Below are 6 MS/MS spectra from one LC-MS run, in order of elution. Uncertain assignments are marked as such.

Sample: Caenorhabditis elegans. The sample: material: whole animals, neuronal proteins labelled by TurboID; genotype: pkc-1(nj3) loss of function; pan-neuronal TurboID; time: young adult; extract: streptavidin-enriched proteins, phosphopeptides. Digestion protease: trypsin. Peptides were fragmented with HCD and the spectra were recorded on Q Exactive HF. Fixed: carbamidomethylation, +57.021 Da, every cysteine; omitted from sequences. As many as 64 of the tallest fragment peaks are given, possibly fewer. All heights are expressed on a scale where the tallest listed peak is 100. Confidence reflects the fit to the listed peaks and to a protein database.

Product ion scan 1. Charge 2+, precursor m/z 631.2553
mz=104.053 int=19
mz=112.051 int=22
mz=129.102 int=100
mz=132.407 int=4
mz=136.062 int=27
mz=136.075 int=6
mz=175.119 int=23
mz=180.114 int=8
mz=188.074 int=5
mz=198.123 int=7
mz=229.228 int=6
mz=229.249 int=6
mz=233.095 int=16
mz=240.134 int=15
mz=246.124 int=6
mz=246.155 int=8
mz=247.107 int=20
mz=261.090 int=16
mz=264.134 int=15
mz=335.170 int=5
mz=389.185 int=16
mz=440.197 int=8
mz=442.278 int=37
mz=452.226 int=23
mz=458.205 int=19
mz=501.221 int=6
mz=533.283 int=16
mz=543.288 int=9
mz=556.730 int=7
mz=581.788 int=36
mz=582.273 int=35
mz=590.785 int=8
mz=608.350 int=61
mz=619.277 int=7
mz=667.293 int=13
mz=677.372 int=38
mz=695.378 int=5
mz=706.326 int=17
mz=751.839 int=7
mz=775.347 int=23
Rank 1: MEKS(ph)PS(ph)PVAR
How sure: fairly high
Chemical formula: C46H82N14O21P2S | Monoisotopic mass: 1260.4975 Da | Precursor mass error: -1.1 ppm | Explained intensity: 45% | Cleavages seen: 6 of 9 | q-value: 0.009 | Protein: Partner of xrn-2 protein 1 (paxt-1, Q21738)
Peak identities:
* 104.053 = Imm-M
* 175.119 = y1
* 233.095 = a2
* 246.155 = y2
* 261.090 = b2
* 389.185 = b3
* 442.278 = y4
* 452.226 = y8-H3PO4++
* 458.205 = b4-H3PO4
* 501.221 = y8++
* 556.730 = y9-H2O++
* 582.273 = precursor-H3PO4++
* 608.350 = y6-H3PO4
* 706.326 = y6
* 775.347 = y7-H3PO4

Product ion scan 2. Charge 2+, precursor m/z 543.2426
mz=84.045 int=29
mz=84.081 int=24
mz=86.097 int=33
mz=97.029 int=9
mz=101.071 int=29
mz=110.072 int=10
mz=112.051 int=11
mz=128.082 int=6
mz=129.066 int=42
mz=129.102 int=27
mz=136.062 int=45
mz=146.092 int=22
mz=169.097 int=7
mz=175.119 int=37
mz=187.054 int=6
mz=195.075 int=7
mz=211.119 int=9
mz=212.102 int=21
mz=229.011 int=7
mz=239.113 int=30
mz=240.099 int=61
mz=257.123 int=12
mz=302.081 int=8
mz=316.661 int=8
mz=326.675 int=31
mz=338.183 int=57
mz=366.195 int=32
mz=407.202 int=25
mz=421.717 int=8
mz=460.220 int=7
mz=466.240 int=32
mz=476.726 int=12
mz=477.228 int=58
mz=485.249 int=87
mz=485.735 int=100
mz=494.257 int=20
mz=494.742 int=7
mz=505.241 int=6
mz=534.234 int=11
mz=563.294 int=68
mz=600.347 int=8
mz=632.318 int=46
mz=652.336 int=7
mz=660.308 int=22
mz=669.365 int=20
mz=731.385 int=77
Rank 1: QQVS(ph)PQYR
How sure: high
Chemical formula: C43H69N14O17P | Monoisotopic mass: 1084.4703 Da | Precursor mass error: +0.3 ppm | Explained intensity: 44% | Cleavages seen: 5 of 7 | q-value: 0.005 | Protein: Target of rapamycin homolog (let-363, Q95Q95)
Peak identities:
* 84.045 = Imm-Q-NH3
* 101.071 = a1
* 175.119 = y1
* 239.113 = b2-H2O
* 240.099 = b2-NH3
* 257.123 = b2
* 316.661 = y5-H3PO4++
* 338.183 = y2
* 366.195 = y6-H3PO4++
* 466.240 = y3
* 494.257 = precursor-H3PO4++
* 534.234 = precursor-H2O++
* 563.294 = y4
* 632.318 = y5-H3PO4
* 731.385 = y6-H3PO4

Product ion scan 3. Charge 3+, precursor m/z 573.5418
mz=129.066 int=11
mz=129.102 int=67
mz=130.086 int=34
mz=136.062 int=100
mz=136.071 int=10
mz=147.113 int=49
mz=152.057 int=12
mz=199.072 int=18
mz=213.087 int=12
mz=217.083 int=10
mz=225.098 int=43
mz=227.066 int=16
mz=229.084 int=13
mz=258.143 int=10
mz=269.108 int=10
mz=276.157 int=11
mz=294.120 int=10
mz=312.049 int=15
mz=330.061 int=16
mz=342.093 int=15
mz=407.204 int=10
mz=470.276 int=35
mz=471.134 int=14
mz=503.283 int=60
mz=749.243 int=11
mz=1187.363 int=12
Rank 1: unknown

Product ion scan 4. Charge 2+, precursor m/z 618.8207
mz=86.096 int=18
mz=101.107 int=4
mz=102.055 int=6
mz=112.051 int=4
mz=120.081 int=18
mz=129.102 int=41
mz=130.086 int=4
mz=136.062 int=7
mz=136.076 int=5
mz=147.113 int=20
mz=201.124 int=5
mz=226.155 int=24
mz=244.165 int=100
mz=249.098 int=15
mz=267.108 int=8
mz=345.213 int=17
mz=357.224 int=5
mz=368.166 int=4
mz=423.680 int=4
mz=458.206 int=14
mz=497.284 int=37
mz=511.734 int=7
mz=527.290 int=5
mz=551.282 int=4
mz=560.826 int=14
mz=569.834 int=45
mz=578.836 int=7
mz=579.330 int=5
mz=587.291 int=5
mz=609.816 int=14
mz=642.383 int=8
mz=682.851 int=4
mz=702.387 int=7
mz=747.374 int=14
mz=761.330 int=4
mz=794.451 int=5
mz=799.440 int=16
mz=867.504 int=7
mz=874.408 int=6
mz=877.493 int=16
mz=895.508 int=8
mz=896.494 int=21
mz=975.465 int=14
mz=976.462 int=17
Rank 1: LSRAS(ph)PSLTPK
How sure: high
Chemical formula: C50H90N15O19P | Monoisotopic mass: 1235.6275 Da | Precursor mass error: -0.5 ppm | Explained intensity: 62% | Cleavages seen: 6 of 10 | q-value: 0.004 | Protein: RAVE complex protein Rav1 C-terminal domain-containing protein (rbc-1, A0A4V0IKJ4)
Peak identities:
* 86.096 = Imm-L/I
* 101.107 = Imm-K
* 129.102 = y1-H2O
* 130.086 = y1-NH3
* 147.113 = y1
* 201.124 = b2
* 226.155 = y2-H2O
* 244.165 = y2
* 345.213 = y3
* 357.224 = b3
* 497.284 = b5-H3PO4
* 569.834 = precursor-H3PO4++
* 609.816 = precursor-H2O++
* 642.383 = y6
* 761.330 = b7-H2O
* 794.451 = b8-H3PO4
* 975.465 = b9-H2O
* 976.462 = b9-H2O isotope

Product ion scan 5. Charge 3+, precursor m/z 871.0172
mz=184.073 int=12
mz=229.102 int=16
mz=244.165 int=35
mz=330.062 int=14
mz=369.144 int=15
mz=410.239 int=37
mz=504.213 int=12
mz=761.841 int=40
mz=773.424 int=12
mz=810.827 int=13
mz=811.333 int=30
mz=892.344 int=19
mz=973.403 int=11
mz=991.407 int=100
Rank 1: KMEDSEDGVPTYCSNDM(ox)KPS(ph)PK
How sure: low
Peak identities:
* 244.165 = y2
* 410.239 = y4-H3PO4
* 504.213 = b4
* 761.841 = y13-H3PO4++
* 810.827 = y13++
* 892.344 = b8
* 973.403 = b9-H2O
* 991.407 = b9

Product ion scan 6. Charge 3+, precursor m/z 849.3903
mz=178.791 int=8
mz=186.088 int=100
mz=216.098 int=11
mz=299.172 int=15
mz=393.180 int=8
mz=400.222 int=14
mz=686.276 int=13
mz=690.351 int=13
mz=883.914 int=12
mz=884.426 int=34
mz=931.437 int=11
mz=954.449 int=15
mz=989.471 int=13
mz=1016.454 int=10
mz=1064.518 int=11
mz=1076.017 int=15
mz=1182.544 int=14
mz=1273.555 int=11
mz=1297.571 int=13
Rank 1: unknown